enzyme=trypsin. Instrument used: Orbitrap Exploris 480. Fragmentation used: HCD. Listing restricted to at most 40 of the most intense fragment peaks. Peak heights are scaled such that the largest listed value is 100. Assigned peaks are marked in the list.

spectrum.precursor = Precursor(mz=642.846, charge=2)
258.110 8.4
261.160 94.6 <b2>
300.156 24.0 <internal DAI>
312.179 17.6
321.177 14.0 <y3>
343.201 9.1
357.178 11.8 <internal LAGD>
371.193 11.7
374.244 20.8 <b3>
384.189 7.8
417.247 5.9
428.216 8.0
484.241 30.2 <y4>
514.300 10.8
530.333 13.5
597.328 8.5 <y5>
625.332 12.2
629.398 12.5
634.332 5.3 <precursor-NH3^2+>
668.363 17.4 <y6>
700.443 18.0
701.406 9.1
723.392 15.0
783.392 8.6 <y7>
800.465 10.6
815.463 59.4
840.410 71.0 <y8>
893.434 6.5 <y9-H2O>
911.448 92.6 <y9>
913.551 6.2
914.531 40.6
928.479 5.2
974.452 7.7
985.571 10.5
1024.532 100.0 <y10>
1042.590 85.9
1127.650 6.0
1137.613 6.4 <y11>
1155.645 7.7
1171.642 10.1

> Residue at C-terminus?
That is lysine (K).

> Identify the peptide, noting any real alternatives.
FLLAGDAIYSSK, probability 0.99

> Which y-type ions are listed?
y3, y4, y5, y6, y7, y8, y9, y10 and y11.

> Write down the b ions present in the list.
b2 and b3.

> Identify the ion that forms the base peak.
You are looking at y10 at m/z 1024.532, which corresponds to the last 10 residues (LAGDAIYSSK), charge 1+.